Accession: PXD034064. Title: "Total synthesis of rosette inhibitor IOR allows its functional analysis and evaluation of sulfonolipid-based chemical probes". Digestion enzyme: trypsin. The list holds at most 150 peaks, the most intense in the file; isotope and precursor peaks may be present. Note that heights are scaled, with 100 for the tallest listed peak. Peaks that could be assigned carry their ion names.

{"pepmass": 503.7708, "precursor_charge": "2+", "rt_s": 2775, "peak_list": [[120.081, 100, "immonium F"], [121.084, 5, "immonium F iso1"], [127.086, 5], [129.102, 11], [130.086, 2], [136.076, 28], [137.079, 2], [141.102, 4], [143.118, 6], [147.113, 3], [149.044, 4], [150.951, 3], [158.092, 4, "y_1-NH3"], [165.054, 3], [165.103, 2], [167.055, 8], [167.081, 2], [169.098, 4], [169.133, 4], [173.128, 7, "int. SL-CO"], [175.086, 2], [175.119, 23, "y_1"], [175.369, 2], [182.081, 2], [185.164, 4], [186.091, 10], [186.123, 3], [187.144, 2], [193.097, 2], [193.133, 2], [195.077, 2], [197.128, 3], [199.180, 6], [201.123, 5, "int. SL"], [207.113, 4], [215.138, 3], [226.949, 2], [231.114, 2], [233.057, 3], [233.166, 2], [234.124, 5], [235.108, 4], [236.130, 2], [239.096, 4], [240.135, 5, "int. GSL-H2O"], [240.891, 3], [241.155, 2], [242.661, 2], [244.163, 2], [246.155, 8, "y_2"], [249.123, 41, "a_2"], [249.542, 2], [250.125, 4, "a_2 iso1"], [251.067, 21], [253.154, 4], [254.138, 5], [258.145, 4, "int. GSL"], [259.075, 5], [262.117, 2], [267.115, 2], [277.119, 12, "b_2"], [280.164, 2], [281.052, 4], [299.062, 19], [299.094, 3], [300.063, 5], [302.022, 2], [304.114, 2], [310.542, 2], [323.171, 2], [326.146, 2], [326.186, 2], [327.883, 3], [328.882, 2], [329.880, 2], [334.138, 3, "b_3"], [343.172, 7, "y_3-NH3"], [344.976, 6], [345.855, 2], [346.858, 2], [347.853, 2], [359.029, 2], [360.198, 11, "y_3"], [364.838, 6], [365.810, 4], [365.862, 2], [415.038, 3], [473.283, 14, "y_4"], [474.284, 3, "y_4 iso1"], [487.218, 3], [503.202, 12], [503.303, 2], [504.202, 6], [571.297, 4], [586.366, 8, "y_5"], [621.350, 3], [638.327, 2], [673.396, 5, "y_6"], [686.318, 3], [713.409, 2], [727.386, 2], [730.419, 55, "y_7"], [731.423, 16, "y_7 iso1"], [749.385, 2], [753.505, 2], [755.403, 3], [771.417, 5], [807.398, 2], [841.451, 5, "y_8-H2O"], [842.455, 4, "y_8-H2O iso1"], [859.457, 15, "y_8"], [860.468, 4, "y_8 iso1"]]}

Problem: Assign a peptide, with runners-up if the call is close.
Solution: FEGSLINAR
Estimated confidence: almost certain

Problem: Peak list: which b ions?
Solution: b2 and b3.

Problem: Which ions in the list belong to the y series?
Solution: y1, y2, y3, y4, y5, y6, y7 and y8.

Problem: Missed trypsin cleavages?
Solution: No, none.